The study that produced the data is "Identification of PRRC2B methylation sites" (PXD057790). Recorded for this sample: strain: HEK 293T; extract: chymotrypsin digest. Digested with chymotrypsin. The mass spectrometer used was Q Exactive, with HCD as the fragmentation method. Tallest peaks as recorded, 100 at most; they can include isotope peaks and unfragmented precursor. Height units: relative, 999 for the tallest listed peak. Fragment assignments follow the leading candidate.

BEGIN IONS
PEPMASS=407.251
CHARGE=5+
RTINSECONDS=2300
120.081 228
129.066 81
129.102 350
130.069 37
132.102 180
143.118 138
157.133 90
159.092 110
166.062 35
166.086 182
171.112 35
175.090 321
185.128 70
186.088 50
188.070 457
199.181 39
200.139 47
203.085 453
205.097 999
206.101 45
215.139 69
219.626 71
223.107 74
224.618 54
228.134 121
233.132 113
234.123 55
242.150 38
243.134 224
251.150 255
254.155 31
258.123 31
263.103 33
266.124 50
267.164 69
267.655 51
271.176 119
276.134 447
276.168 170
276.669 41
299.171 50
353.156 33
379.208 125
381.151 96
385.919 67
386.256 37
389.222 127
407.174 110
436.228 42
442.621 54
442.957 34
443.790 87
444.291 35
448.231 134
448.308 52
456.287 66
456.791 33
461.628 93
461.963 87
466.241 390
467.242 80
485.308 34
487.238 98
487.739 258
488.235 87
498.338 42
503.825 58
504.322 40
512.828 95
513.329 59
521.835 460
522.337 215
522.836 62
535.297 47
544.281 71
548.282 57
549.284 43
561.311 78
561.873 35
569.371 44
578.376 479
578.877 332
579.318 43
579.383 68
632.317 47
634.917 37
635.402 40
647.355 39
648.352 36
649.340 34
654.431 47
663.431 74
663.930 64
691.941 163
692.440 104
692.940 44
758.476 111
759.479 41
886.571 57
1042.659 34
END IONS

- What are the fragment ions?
  132.102: y1, 186.088: int AGG, 224.618: b4-H2O²⁺, 228.134: int GGI, 242.150: int LAG, 243.134: y2-H2O, 251.150: b2, 299.171: int LAGG, 353.156: int HQS, 379.208: b3, 385.919: y11³⁺, 386.256: y11³⁺ isotope, 442.621: y13³⁺, 442.957: y13³⁺ isotope, 443.790: y8²⁺, 444.291: y8²⁺ isotope, 448.231: b4-H2O, 461.628: y14³⁺, 461.963: y14³⁺ isotope, 466.241: b4, 467.242: b4 isotope, 485.308: y15³⁺, 512.828: y10-H2O²⁺, 513.329: y10-H2O²⁺ isotope, 521.835: y10²⁺, 522.337: y10²⁺ isotope, 522.836: y10²⁺ 2nd isotope, 561.311: b5-H2O, 569.371: y11-H2O²⁺, 578.376: y11²⁺, 578.877: y11²⁺ isotope, 579.318: b5, 579.383: y11²⁺ 2nd isotope, 634.917: y12²⁺, 663.431: y13²⁺, 663.930: y13²⁺ isotope, 691.941: y14²⁺, 692.440: y14²⁺ isotope, 692.940: y14²⁺ 2nd isotope, 758.476: y7, 759.479: y7 isotope, 886.571: y8, 1042.659: y10

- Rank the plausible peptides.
  IHQSLAGGIIGVKGAKIKEL (prob. 99%)

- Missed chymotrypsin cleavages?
  Total missed: 1 (after L5).

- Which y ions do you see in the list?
  y1, y7, y8, y10, y11, y12, y13, y14 and y15.

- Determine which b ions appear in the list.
  b2, b3, b4 and b5.